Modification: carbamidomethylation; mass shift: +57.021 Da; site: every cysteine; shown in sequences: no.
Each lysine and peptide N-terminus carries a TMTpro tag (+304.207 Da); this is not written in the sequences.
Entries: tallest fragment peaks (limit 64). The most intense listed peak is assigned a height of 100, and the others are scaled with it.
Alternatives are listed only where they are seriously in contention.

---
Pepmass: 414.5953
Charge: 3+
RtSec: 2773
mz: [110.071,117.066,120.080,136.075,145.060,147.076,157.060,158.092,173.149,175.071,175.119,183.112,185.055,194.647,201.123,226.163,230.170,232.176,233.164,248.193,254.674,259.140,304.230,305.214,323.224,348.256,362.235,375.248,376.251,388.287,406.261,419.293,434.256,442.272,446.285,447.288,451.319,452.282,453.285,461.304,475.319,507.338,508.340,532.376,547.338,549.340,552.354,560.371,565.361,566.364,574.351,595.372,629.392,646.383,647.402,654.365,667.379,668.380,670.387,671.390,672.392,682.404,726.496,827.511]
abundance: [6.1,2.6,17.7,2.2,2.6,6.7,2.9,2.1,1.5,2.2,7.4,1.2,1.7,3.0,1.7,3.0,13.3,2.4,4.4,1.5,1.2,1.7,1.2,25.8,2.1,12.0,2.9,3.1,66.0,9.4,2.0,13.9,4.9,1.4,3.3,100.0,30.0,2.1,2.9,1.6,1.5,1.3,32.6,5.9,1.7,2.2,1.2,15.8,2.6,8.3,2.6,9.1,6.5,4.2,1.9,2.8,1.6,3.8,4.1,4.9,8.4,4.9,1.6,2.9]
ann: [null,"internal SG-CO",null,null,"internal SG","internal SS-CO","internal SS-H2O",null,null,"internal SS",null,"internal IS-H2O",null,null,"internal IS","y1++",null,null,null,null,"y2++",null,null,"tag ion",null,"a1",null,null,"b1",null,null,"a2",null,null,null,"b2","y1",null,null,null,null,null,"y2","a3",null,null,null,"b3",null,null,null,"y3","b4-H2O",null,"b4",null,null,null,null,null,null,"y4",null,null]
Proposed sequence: AAISSGK [confident]
Modifications: only the fixed ones; Elemental formula: C42[13C]14H98N10[15N]4O16; Calculated monoisotopic mass: 1240.7636 Da; Error: +0.4 ppm; Matched intensity: 69%; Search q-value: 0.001; Protein match: Chromodomain helicase DNA binding protein 3 (Chd3, B1AR17); Protein positions: 1782-1788; Species: Mus musculus; Measured neutral mass: 1240.764 Da

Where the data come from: Sample organism: Mus musculus. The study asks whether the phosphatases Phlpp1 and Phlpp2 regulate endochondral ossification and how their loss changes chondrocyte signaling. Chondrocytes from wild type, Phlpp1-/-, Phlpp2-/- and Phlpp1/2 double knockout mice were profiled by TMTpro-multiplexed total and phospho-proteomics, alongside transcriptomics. The sample: material: chondrocytes; extract: total protein (unenriched); fraction: 11. The protease here was trypsin. Instrument for these spectra: Orbitrap Fusion Lumos.